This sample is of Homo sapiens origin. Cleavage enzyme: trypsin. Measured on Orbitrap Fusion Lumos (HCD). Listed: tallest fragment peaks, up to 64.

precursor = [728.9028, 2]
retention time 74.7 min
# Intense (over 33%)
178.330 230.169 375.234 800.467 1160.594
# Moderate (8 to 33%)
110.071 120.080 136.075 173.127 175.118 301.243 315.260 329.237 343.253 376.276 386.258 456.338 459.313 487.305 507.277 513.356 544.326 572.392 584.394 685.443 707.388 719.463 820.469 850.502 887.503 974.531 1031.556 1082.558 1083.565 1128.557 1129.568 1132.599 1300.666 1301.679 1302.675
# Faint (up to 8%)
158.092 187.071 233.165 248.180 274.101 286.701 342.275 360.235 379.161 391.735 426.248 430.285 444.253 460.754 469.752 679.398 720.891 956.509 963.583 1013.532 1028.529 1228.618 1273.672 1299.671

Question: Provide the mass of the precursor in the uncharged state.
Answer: From (m/z − 1.00728) × 2 we get 1455.791 Da.

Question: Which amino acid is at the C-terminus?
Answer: Arginine (R)

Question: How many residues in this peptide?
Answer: It contains 10 residues.

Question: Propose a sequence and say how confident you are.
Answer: [+229.1629]-VTNYIFDSLR
How sure: 0.99

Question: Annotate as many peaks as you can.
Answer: {"imm(F)": 120.080, "imm(Y)": 136.075, "y1-NH3": 158.092, "y1": 175.118, "intact tag": 230.169, "a1": 301.243, "b1": 329.237, "y3": 375.234, "int TNY": 379.161, "b2": 430.285, "b3": 544.326, "a4": 679.398, "b4": 707.388, "b5": 820.469, "b7": 1082.558, "y9": 1128.557}